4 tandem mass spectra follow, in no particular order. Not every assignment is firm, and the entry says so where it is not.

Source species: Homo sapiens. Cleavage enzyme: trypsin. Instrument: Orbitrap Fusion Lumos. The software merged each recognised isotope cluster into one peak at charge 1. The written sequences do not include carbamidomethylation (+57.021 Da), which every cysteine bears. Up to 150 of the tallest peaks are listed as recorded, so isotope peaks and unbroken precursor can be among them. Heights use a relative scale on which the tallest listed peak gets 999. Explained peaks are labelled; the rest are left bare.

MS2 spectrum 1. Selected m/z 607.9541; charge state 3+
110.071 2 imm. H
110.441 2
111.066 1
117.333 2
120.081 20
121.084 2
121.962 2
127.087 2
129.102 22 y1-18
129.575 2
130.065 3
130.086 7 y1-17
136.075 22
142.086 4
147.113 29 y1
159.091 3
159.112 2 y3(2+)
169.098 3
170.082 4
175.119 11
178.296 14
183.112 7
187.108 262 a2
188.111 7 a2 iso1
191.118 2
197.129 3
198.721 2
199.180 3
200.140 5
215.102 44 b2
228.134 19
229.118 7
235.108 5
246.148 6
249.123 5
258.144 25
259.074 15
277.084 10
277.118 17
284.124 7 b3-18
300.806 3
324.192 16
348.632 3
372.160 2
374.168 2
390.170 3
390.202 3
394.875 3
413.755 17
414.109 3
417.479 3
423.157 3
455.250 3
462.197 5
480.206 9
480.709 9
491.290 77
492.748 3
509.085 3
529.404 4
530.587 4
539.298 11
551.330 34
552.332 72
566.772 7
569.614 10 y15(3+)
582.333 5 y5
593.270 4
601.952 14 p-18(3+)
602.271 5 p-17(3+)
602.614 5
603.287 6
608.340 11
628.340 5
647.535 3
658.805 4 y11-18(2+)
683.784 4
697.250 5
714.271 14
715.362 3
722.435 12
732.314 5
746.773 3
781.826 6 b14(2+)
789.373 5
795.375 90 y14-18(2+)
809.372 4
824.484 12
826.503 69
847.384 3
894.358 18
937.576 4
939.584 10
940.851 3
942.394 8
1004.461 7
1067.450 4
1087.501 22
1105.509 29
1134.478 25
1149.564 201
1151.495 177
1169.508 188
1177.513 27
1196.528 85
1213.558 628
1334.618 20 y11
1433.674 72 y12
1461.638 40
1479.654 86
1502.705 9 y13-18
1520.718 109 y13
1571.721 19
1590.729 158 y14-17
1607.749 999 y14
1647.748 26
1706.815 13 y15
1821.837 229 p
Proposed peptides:
* DVSSVELLMNNHQGIK + a calcium ion in place of two protons (+37.947 Da) (site open) (confidence 40%)

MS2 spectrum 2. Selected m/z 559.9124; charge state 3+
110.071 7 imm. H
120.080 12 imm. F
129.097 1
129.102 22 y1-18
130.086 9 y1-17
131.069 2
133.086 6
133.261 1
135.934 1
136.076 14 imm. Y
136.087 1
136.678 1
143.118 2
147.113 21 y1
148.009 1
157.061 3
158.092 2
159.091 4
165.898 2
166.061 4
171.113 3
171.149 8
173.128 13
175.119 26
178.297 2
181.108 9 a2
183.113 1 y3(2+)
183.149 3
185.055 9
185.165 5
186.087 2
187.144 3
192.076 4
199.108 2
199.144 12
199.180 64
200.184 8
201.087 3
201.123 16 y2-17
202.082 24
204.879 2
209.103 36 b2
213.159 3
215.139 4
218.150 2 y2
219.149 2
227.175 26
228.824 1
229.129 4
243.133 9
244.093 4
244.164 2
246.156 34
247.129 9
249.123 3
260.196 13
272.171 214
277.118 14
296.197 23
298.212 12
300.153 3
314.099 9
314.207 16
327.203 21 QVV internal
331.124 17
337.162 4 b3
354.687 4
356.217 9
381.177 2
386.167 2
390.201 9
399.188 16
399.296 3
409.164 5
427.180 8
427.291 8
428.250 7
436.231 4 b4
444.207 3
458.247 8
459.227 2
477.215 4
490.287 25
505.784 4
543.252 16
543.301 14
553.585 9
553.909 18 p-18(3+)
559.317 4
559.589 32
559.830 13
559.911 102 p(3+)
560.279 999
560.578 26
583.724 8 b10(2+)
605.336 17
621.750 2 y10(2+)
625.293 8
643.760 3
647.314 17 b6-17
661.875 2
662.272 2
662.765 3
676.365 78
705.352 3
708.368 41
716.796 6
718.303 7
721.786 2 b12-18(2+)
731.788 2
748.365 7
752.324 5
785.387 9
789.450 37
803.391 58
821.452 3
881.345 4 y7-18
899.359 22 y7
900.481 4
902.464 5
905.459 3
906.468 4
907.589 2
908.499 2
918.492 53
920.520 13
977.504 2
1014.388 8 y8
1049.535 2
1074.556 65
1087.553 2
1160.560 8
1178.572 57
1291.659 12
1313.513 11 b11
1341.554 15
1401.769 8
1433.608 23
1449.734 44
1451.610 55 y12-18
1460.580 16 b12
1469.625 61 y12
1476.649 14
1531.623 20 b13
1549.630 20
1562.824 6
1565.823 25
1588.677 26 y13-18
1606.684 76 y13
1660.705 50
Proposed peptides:
* AHQVVEDGYEFFAK with a calcium ion in place of two protons (+37.947 Da); the site is not settled (confidence 90%)

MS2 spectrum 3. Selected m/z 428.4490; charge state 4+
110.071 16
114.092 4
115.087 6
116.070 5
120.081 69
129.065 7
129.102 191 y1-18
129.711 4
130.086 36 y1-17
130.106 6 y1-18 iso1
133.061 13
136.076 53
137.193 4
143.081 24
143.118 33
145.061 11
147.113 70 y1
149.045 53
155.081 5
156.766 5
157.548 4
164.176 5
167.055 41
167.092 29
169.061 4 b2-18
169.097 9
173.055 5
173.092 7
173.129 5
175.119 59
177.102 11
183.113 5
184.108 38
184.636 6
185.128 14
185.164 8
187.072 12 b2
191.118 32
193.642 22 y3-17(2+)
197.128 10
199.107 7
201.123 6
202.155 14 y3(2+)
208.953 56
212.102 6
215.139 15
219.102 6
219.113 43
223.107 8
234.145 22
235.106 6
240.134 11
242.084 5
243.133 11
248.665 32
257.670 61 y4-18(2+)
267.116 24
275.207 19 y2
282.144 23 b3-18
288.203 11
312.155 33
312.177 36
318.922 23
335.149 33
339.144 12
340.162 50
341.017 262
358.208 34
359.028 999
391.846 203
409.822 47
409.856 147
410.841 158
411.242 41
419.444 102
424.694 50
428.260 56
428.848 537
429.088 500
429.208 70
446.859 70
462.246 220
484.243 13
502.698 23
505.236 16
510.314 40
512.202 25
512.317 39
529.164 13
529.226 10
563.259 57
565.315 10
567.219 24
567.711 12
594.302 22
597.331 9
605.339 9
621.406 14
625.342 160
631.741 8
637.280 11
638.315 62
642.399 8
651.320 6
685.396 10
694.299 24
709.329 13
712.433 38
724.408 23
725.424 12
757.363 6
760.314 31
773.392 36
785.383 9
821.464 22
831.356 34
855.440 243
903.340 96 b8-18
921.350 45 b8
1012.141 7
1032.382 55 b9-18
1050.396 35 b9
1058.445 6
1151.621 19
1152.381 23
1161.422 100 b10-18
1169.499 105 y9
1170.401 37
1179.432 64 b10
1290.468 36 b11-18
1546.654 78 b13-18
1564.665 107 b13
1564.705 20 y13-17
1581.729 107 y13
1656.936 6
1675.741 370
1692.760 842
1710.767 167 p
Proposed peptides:
* EGLELPEDEEEKKK and a calcium ion in place of two protons (+37.947 Da), position not fixed by the fragments (confidence 90%)

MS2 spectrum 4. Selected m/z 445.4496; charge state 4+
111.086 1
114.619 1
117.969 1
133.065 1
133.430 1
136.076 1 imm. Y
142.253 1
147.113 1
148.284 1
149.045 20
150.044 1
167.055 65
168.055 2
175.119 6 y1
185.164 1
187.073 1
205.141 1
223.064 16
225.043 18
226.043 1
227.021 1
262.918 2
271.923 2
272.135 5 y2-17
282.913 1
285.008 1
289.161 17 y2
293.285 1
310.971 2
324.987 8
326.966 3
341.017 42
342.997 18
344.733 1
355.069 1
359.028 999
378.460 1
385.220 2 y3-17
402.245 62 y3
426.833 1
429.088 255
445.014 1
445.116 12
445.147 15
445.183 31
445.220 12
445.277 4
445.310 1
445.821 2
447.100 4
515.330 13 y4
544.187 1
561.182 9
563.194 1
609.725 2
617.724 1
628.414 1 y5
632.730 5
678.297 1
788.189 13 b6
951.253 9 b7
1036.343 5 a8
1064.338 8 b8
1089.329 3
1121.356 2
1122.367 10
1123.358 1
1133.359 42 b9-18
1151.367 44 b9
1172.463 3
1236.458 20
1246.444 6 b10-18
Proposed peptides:
* M(+15.99)PCTEDYLSLILNR plus a calcium ion in place of two protons (+37.947 Da), site not determined (confidence 40%)